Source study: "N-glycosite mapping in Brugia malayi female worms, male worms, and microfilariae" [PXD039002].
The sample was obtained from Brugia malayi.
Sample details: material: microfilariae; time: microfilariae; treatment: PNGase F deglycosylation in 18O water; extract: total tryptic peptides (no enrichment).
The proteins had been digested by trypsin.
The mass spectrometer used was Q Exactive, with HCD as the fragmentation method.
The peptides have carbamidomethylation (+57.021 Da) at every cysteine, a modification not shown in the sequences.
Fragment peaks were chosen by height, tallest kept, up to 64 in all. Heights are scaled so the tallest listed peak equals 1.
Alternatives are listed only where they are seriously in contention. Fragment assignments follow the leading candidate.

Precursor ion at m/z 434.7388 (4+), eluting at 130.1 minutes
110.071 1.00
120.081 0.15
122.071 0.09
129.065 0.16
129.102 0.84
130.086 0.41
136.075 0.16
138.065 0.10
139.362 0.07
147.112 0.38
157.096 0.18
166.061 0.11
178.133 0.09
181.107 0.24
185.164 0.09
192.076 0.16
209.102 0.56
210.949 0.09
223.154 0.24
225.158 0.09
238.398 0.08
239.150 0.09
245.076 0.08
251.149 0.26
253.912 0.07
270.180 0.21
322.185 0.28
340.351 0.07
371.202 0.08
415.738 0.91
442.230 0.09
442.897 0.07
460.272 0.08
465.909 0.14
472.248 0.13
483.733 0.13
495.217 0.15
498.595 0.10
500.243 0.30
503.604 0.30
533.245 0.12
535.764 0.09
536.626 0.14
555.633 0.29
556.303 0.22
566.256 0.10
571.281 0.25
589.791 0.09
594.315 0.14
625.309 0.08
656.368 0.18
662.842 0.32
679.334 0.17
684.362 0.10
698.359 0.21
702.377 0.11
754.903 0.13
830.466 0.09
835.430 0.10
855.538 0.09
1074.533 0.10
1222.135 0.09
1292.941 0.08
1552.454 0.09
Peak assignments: 110.071 imm. H | 129.065 b2 | 129.102 y1-H2O | 130.086 y1-NH3 | 147.112 y1 | 157.096 internal GV | 181.107 internal AH-CO | 209.102 internal AH | 223.154 internal HL-CO | 245.076 internal ED | 251.149 internal HL | 270.180 internal GVL | 322.185 internal LAH | 371.202 internal DVR | 415.738 y7++ | 442.230 y11+++ | 460.272 y4 | 465.909 y12+++ | 495.217 internal HLED | 500.243 internal EDVR | 503.604 y13+++ | 536.626 y14+++ | 555.633 y15+++ | 594.315 y10++ | 662.842 y11++ | 698.359 y12++ | 754.903 y13++ | 830.466 y7 | 1074.533 y9
Peptide: AGVLAHLEDVRDEALK
Match confidence: near certain
Other contenders: none in contention
Modified residues: none; Elemental formula: C75H126N22O25; Calculated mass: 1734.9264 Da; Precursor mass error: -0.2 ppm; Matched intensity: 68%; Cleavages seen: 10 of 15